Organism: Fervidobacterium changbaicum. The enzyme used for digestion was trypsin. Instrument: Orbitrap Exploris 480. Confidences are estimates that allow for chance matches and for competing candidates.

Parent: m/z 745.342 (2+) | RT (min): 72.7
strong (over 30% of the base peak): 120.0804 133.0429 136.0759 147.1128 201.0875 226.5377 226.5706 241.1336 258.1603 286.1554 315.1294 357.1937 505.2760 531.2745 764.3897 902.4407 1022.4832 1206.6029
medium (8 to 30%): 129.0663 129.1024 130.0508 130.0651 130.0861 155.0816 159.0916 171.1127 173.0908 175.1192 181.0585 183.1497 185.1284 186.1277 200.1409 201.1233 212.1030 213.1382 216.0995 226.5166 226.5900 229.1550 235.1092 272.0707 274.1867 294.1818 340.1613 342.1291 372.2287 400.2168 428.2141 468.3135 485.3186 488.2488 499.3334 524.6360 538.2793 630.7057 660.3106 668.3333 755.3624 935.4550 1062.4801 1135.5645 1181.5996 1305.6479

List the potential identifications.
AENLC[+57.0215]FSYPNFK
ID confidence: firm

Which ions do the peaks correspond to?
120.08 = Imm-F, 129.10 = y1-H2O, 130.09 = y1-NH3, 133.04 = Imm-C(cam), 136.08 = Imm-Y, 147.11 = y1, 173.09 = a2, 201.09 = b2, 294.18 = y2, 315.13 = b3, 400.22 = a4, 428.21 = b4, 488.25 = y4-NH3, 505.28 = y4, 668.33 = y5, 755.36 = y6, 902.44 = y7, 1062.48 = y8

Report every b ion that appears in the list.
b2, b3 and b4.

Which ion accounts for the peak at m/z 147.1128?
The peak at m/z 147.1128 is y1: the last residue (K), charge 1+.

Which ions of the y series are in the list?
y1, y2, y4, y5, y6, y7 and y8.